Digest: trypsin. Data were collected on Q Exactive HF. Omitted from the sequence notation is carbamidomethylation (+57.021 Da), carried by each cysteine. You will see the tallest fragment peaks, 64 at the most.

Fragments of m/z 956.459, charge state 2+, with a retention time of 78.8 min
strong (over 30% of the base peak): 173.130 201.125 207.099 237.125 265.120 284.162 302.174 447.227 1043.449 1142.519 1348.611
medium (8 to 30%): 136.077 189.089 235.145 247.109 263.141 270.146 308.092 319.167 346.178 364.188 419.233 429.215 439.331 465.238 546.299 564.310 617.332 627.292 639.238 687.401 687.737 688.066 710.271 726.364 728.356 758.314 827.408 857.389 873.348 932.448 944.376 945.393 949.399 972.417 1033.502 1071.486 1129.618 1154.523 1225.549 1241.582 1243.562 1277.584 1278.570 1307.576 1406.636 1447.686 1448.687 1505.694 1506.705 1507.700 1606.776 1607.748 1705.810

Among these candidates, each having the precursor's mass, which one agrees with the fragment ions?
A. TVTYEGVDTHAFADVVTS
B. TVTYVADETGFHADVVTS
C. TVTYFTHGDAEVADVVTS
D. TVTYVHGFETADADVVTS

(B)

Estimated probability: 99%
What each peak is: {"136.077": "imm. Y", "173.130": "a2", "189.089": "y2-H2O", "201.125": "b2", "207.099": "y2", "235.145": "internal YV-CO", "237.125": "internal TY-CO", "247.109": "internal TY-H2O", "263.141": "internal YV", "265.120": "internal TY", "284.162": "b3-H2O", "302.174": "b3", "346.178": "internal VTY-H2O", "364.188": "internal VTY", "447.227": "b4-H2O", "465.238": "b4", "546.299": "b5-H2O", "564.310": "b5", "617.332": "b6-H2O", "728.356": "y7", "932.448": "y9", "1033.502": "y10", "1277.584": "y12", "1348.611": "y13", "1447.686": "y14", "1448.687": "y14 iso1", "1507.700": "b14", "1606.776": "b15", "1705.810": "b16"}